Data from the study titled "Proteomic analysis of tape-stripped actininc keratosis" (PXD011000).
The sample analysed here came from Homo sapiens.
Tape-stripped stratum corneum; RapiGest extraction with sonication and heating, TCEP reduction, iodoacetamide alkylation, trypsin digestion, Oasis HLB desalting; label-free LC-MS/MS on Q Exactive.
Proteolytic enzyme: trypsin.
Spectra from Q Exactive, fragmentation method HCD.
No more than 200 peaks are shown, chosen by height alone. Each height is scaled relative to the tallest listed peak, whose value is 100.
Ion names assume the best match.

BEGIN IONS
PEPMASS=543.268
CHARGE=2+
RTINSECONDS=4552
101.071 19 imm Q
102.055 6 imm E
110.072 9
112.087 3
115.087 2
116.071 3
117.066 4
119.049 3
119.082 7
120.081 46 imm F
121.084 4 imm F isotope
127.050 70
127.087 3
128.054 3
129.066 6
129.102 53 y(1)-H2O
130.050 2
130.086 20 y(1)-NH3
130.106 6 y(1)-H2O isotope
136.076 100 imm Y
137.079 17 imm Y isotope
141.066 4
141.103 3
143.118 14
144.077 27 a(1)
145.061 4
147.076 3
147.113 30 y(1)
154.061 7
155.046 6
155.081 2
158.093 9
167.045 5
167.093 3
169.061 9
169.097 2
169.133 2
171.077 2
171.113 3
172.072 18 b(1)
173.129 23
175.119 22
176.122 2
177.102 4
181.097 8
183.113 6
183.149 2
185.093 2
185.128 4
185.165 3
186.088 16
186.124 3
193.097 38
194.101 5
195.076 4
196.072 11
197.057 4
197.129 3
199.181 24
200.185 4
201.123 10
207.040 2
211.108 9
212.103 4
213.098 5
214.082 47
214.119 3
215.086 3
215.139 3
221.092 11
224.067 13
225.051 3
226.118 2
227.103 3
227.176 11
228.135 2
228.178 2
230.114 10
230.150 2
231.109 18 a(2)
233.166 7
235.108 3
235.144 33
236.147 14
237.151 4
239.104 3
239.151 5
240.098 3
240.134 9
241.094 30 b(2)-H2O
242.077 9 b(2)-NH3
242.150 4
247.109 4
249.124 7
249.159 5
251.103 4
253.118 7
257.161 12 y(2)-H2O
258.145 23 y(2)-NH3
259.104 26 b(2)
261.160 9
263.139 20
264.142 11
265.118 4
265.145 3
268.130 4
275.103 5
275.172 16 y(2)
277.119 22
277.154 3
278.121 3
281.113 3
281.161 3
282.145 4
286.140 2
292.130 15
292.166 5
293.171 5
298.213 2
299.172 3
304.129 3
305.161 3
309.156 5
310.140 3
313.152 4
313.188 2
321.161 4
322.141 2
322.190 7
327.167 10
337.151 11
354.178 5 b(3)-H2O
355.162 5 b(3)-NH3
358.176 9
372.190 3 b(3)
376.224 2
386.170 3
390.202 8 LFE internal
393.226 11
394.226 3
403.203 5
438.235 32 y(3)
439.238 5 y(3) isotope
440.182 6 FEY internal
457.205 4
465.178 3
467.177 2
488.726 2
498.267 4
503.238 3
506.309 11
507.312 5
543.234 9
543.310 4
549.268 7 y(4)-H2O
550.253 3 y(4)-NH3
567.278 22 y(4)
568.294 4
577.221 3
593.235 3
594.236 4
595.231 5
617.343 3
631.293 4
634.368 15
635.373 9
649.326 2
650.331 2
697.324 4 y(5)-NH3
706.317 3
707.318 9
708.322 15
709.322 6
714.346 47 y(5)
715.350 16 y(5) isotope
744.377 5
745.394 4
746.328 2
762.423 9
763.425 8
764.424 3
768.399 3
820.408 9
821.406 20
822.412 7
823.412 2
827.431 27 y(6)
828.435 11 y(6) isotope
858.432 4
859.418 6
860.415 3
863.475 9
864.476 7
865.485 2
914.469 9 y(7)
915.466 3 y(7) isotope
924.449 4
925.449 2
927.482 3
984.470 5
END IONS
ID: (cam)-NSLFEYQK
How sure: 85%
Could also be: something else, probability 15%
Formula: C49H72N12O16 | Theoretical neutral mass: 1084.5189 Da | Intensity explained: 39% | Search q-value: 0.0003 | Organism: Homo sapiens | Neutral mass: 1084.521 Da